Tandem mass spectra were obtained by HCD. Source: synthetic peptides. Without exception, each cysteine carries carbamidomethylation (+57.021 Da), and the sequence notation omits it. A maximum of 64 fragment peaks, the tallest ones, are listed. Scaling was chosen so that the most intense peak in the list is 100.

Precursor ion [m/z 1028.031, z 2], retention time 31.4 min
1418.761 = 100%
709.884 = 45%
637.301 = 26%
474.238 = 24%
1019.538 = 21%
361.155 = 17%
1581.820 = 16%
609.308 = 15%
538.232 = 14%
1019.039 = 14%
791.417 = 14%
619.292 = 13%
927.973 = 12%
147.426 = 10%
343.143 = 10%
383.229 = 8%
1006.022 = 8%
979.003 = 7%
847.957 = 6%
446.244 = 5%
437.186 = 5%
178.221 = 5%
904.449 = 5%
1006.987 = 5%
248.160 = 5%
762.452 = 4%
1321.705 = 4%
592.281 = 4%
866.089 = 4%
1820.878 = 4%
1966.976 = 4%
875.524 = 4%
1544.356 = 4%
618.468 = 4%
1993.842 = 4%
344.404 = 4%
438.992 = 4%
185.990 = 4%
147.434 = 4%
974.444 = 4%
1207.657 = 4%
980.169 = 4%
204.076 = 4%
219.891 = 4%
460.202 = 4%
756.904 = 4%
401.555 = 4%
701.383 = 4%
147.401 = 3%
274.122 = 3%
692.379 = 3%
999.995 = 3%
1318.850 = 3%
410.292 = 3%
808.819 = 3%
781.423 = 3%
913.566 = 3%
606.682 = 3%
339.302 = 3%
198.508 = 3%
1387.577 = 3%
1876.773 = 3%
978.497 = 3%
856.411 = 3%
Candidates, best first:
1) VTCLYPGGGSSTLTGRVTTK (prob. 0.99)
Mods: only the fixed ones | Theoretical neutral mass: 2054.0466 Da | Observed mass: 2054.047 Da
Peak labels: 248.160 is y2 +TK; 762.452 is y7; 875.524 is y8 +L; 1207.657 is y12; 1321.705 is y14 +GG; 1418.761 is y15 +P; 709.884 is y15^2; 1581.820 is y16 +Y; 791.417 is y16^2; 847.957 is y17^2 +L; 927.973 is y18^2 +C; 978.497 is y19^2 +T; 361.155 is b3 +VTC; 474.238 is b4 +L; 637.301 is b5 +Y; 904.449 is b18^2; 343.143 is b3-18; 619.292 is b5-18; 974.444 is b10-18; 446.244 is a4; 609.308 is a5; 274.122 is int(CL); 437.186 is int(CLY); 538.232 is int(TCLY); 979.003 is y19^2 13C